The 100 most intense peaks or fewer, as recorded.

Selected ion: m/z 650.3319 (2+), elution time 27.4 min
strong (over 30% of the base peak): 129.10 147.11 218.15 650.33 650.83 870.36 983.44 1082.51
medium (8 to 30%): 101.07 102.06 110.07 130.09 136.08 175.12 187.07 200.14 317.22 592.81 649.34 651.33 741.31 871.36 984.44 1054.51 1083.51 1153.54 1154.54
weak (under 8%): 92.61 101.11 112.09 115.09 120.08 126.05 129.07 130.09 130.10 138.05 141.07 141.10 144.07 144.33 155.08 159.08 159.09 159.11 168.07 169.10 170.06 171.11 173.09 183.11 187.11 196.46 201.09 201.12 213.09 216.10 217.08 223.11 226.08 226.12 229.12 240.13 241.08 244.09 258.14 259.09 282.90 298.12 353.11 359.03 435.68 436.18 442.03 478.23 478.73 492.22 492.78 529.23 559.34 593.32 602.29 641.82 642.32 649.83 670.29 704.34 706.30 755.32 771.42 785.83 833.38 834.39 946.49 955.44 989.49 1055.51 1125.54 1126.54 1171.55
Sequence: DAEGRPDEIVAK
Probability: 0.99
Chemical formula: C54H90N16O21
Calculated mass: 1298.6466 Da
Precursor error: +2.0 ppm
Intensity explained: 74%
Bonds covered: 9 of 11
Protein match: Ubiquitin carboxyl-terminal hydrolase 4 (usp4, A0A671VQB3)
Residues: 441-452
Measured neutral mass: 1298.649 Da
What each peak is: 147.11 y1, 218.15 y2, 317.22 y3, 559.34 y5, 771.42 y7, 492.78 y9(2+), 592.81 y11(2+), 187.07 b2, 529.23 b5, 741.31 b7, 870.36 b8, 435.68 b8(2+), 983.44 b9, 492.22 b9(2+), 1082.51 b10, 1153.54 b11, 129.10 y1-H2O, 130.09 y1-NH3, 200.14 y2-H2O, 201.12 y2-NH3, 159.08 a2, 955.44 a9, 1054.51 a10, 1125.54 a11, 641.82 p-NH3(2+), 650.33 p(2+), 171.11 internal VA, 173.09 internal AE-CO, 201.09 internal AE, 213.09 internal PD, 101.11 imm K, 102.06 imm E, 112.09 imm R-NH3, 436.18 b8(2+) isotope, 593.32 y11(2+) isotope, 642.32 p-NH3(2+) isotope, 650.83 p(2+) isotope, 651.33 p(2+) 2nd isotope, 871.36 b8 isotope, 984.44 b9 isotope, 1055.51 a10 isotope, 1083.51 b10 isotope, 1126.54 a11 isotope, 1154.54 b11 isotope

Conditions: Species: Sparus aurata. Sample details: material: skin mucus; treatment: hypoxia. Protein cleavage by trypsin. The measurements were made on Q Exactive.